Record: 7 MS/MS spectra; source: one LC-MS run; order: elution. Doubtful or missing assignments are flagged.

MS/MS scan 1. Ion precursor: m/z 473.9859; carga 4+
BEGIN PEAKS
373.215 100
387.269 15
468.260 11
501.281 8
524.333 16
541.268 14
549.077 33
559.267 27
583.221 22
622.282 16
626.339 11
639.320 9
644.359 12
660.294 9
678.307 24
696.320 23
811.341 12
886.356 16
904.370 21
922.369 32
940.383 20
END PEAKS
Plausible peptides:
1. LTNKPNATIEDLGEPEK with an aluminium ion in place of three protons (+23.958 Da); the site is not settled (confidence 40%)
2. anything else (confidence 60%)
Assignments:
y3: 373.215
b9-18^2: 468.260
y5: 583.221
y6-18: 678.307
y6: 696.320
y7: 811.341
y8-18: 922.369
y8: 940.383

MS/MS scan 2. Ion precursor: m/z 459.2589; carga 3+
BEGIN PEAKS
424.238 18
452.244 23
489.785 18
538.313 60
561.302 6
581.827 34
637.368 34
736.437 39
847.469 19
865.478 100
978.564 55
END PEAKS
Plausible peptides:
1. NVSPIEVK(cam)FTGK (confidence 75%)
2. anything else (confidence 25%)
Assignments:
y7-18^2: 424.238
y8^2: 489.785
y9^2: 538.313
int. EVK(cam)F: 561.302
y10^2: 581.827
y5: 637.368
y6: 736.437
y7-18: 847.469
y7: 865.478
y8: 978.564

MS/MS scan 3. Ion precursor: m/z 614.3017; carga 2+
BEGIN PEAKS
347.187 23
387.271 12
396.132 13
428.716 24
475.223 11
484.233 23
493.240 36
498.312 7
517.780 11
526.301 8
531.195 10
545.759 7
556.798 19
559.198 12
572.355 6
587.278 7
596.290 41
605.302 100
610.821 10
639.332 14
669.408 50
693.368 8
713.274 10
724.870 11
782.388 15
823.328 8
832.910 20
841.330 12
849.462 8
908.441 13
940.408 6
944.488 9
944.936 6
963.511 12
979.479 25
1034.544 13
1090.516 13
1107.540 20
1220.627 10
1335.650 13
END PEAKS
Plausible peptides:
1. EIEYPGQVLR + an aluminium ion in place of three protons (+23.958 Da) (site open) (confidence 90%)
Assignments:
y3: 387.271
b3: 396.132
y8-18^2: 484.233
y8^2: 493.240
y4-17: 498.312
b4: 559.198
y5: 572.355
prec-18^2: 605.302
y6: 669.408
b6: 713.274
b7-18: 823.328
b7: 841.330
b8: 940.408

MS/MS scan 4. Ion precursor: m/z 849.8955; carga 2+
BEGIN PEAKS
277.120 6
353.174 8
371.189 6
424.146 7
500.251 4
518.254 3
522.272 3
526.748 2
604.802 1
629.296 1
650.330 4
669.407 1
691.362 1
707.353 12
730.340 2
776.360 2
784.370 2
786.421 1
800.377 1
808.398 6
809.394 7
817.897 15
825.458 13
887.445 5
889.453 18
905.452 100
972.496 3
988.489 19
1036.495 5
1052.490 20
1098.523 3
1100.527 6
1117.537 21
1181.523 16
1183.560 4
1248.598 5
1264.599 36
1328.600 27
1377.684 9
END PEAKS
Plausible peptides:
1. EQIFEM(ox)PTGGAAIM(diox)R (confidence 85%)
2. anything else (confidence 15%)
Theoretical neutral mass: 1697.7753 Da
Precursor mass error: +0.7 ppm
Assignments:
int. FE: 277.120
b3: 371.189
b4-18: 500.251
y4: 522.272
y10^2: 526.748
b5-18: 629.296
y6: 650.330
y7: 707.353
b6-64: 730.340
y8: 808.398
prec-64^2: 817.897
y9-18: 887.445
y9: 905.452
y10-64: 988.489
y10: 1052.490
y11-64: 1117.537
y11: 1181.523
y12-64: 1264.599
y12: 1328.600
y13-64: 1377.684

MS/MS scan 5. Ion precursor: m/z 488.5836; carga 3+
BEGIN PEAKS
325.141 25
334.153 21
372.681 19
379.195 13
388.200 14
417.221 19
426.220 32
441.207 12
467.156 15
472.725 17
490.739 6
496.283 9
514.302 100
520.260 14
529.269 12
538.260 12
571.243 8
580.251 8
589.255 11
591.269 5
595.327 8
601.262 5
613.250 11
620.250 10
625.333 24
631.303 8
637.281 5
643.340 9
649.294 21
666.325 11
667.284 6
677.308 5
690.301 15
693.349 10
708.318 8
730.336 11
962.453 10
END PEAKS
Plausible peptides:
1. QELLEAIEPLER and an aluminium ion in place of three protons (+23.958 Da), position not fixed by the fragments (confidence 40%)
2. anything else (confidence 60%)
Assignments:
y8^2: 490.739
y4: 514.302
b5-17: 620.250
y5-18: 625.333
b5: 637.281
y5: 643.340
b6-18: 690.301
b6: 708.318
y8-18: 962.453

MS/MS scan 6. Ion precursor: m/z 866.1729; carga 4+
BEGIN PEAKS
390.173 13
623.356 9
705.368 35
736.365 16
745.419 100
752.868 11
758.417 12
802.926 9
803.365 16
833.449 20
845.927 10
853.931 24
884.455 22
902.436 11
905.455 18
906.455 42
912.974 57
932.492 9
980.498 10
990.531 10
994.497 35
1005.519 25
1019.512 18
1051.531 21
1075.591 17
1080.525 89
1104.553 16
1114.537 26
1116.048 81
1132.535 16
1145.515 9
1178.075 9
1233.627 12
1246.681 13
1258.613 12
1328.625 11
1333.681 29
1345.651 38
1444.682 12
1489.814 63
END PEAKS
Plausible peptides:
1. SEIPEYLNGEVAGDYGYDPFGLGK(cam)KPENFAK (confidence 35%)
2. anything else (confidence 65%)
Assignments:
y11^2: 623.356
y6: 705.368
y13^2: 745.419
y14^2: 802.926
y7: 833.449
y15^2: 884.455
y16^2: 912.974
y17^2: 994.497
y9: 1075.591
y19^2: 1080.525
y20^2: 1116.048
b10: 1132.535
y23^2: 1258.613
y26-18^2: 1444.682
y13: 1489.814

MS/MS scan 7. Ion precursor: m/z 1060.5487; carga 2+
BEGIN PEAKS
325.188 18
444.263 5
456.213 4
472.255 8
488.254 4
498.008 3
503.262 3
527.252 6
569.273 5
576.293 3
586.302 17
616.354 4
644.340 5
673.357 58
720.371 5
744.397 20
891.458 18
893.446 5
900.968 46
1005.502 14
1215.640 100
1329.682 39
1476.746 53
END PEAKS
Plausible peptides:
1. VGYPGGIFNPLNFAPTQEAK (confidence 90%)
Theoretical neutral mass: 2119.0738 Da
Precursor mass error: +4.2 ppm
Assignments:
int. NPL: 325.188
int. PTQE: 456.213
int. IFNP: 472.255
y5: 576.293
int. PGGIFN: 586.302
b7: 644.340
y6: 673.357
y7: 744.397
y8: 891.458
y17^2: 900.968
y9: 1005.502
y11: 1215.640
y12: 1329.682
y13: 1476.746

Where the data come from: Source species: Arabidopsis thaliana. The study asks how loss of ABC1 atypical kinases changes the protein composition of chloroplast plastoglobules and thylakoids in Arabidopsis. Wild type and null mutants abc1k1, abc1k3 and abc1k6 were grown on soil, and plastoglobule and thylakoid proteins were separated on two gels (biological replicates). Each lane was cut into gel slices and analysed by label-free LC-MS/MS. Experimental condition: strain: Col-0; time: 2.5 weeks growth; medium: soil, 16 hour photoperiod. Digestion: trypsin. Which instrument? Q Exactive.